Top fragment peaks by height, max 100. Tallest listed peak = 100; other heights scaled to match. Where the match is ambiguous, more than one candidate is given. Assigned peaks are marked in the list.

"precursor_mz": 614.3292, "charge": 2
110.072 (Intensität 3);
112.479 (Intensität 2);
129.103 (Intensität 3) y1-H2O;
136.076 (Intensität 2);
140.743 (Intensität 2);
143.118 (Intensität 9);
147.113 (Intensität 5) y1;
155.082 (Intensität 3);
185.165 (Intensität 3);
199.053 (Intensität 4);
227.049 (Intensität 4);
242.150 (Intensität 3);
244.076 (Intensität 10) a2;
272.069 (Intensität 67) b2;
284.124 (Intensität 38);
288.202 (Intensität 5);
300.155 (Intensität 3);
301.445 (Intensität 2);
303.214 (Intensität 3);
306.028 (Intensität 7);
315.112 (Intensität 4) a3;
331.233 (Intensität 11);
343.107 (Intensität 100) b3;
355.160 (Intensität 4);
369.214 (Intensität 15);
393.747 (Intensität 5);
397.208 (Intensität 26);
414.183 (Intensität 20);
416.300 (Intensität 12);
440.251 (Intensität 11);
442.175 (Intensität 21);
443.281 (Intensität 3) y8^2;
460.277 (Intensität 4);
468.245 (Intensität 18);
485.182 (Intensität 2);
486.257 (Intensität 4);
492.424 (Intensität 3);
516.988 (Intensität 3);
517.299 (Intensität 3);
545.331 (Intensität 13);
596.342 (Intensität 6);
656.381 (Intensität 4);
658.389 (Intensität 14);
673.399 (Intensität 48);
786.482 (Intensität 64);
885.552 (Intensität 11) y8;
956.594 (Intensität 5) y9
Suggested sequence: [Gln->pyro-Glu]-QC[Carbamidomethyl]ALAALRDVK
How sure: 0.90
Competing matches: none close
Molecular formula: C52H90N16O16S | Monoisotopic mass: 1226.6441 Da | Mass error: -0.2 ppm | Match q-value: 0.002 | Organism: Homo sapiens | Order taken from the database: Q1-C2, L4-V10

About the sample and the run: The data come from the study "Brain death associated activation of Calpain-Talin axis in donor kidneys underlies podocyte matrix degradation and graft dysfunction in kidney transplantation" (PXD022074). The material is from Homo sapiens. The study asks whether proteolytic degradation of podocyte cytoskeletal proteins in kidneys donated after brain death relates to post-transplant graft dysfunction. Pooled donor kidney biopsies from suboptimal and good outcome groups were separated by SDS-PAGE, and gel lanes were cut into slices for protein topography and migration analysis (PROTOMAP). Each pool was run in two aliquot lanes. Sample details: run type: fraction series; material: kidney cortex biopsy, pooled; fraction: gel slice 24. Proteins were proteolysed with trypsin. Data acquired on Q Exactive HF.